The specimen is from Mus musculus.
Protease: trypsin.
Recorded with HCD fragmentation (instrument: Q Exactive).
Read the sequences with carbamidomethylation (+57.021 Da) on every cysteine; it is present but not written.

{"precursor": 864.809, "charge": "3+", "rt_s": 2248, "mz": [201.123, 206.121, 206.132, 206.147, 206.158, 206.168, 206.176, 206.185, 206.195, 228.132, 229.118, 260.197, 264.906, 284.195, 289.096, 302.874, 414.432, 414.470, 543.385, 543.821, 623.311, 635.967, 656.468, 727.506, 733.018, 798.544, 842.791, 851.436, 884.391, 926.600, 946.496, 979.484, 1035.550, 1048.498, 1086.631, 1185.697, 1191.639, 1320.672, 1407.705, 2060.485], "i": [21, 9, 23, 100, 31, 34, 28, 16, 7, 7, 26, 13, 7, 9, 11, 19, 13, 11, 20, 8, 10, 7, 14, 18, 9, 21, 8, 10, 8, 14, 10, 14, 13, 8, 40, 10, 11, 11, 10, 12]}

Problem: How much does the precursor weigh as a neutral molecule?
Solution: The expression (m/z − 1.00728) × 3 evaluates to 2591.405 Da.

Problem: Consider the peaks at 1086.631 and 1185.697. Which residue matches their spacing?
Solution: Measured gap 99.066 versus residue mass 99.068: a match to valine (V).

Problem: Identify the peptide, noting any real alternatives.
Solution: DLLPSHSTIAK[Formyl]ESVCQAALGLILK, probability 90%

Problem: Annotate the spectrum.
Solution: 260.197: y2, 543.385: y5, 656.468: y6, 727.506: y7, 798.544: y8, 926.600: y9, 1086.631: y10, 543.821: y10^2, 1185.697: y11, 229.118: b2, 1035.550: b10, 1191.639: b11, 1320.672: b12, 1407.705: b13, 946.496: b9-H2O, 201.123: a2, 228.132: internal-AK[Formyl], 284.195: internal-LGL, 289.096: internal-CQ, 623.311: internal-PSHSTI

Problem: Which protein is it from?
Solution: Methylcrotonoyl-CoA carboxylase subunit alpha, mitochondrial (Mccc1, Q99MR8), residues 491 to 514.

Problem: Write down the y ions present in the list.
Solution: y2, y5, y6, y7, y8, y9, y10 and y11.

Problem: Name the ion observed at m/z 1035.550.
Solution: m/z 1035.550 represents b10, namely the first 10 residues (DLLPSHSTIA), charge 1+.